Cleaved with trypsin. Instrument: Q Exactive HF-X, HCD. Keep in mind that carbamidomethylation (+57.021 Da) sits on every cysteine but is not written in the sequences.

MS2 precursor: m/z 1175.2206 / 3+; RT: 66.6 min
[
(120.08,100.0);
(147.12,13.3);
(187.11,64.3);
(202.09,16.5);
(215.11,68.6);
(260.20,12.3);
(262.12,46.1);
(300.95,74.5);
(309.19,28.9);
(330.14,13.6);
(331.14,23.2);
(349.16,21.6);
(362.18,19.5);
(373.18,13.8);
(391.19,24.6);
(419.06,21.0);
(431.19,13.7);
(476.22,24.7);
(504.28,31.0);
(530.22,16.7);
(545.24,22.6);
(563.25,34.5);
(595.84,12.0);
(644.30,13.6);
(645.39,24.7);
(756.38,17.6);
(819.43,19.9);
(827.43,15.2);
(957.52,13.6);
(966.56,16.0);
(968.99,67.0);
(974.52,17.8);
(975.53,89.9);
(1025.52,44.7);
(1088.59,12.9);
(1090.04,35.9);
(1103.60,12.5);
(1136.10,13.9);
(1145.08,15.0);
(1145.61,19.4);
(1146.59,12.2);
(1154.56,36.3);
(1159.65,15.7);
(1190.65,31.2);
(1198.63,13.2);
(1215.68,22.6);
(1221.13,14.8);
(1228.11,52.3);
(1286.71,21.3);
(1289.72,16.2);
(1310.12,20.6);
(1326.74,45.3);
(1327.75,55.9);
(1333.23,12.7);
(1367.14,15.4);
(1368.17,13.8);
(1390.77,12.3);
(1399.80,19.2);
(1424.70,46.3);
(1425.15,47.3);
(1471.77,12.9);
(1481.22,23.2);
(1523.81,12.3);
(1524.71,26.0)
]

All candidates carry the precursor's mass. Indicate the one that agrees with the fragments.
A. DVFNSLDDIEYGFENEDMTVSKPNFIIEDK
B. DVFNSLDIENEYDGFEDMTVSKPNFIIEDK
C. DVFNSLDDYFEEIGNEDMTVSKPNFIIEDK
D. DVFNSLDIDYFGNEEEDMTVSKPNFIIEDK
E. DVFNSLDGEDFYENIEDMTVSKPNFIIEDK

The answer is C. b and y ions matched: 14 for A, 14 for B, 19 for C, 14 for D and 14 for E.

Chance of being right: 99%
Matched peaks: 120.08: imm. F | 147.12: y1 | 187.11: a2 | 202.09: int. NS | 215.11: b2 | 262.12: int. FN | 309.19: y5++ | 331.14: int. FNS-H2O | 349.16: int. FNS | 362.18: b3 | 373.18: y3-H2O | 391.19: y3 | 476.22: b4 | 504.28: y4 | 545.24: b5-H2O | 563.25: b5 | 595.84: y10++ | 957.52: y8-H2O | 968.99: y17++ | 975.53: y8 | 1025.52: y18++ | 1090.04: y19++ | 1103.60: y9 | 1154.56: y20++ | 1190.65: y10 | 1228.11: y21++ | 1289.72: y11 | 1367.14: y23++ | 1390.77: y12 | 1481.22: y25++ | 1524.71: y26++